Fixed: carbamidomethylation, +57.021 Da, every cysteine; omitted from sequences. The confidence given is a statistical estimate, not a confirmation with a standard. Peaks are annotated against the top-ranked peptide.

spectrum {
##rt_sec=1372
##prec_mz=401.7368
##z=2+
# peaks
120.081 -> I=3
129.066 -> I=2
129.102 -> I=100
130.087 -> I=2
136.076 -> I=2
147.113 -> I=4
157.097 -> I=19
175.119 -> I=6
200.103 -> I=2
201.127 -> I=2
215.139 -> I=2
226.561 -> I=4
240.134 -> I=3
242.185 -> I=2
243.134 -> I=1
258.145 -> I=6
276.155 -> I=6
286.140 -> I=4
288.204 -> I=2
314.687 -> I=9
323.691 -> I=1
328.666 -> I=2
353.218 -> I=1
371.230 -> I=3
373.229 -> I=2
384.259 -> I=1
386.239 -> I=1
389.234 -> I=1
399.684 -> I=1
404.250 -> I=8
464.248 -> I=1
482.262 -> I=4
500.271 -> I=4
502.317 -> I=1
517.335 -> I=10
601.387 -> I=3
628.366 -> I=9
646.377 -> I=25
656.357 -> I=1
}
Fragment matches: 147.113 [y1 +K], 276.155 [y2 +E], 404.250 [y3 +K], 517.335 [y4 +I], 646.377 [y5 +E], 323.691 [y5(2+)], 373.229 [y6(2+) +V], 157.097 [b2 +GV], 286.140 [b3 +E], 656.357 [b6 +IKE], 130.087 [y1-17], 386.239 [y3-18], 628.366 [y5-18], 314.687 [y5-18(2+)], 129.102 [a2], 258.145 [a3], 215.139 [internal-EI-28], 242.185 [internal-IK], 243.134 [internal-EI], 353.218 [internal-EIK-18], 371.230 [internal-EIK], 500.271 [internal-EIKE]
Best candidate: GVEIKEK (prob. 0.50); alternatively GVELKEK (prob. 0.50)
Precursor neutral mass: 801.459 Da

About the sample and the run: The sample was sourced from Fervidobacterium changbaicum. For digestion, trypsin was used. Instrument: Orbitrap Exploris 480.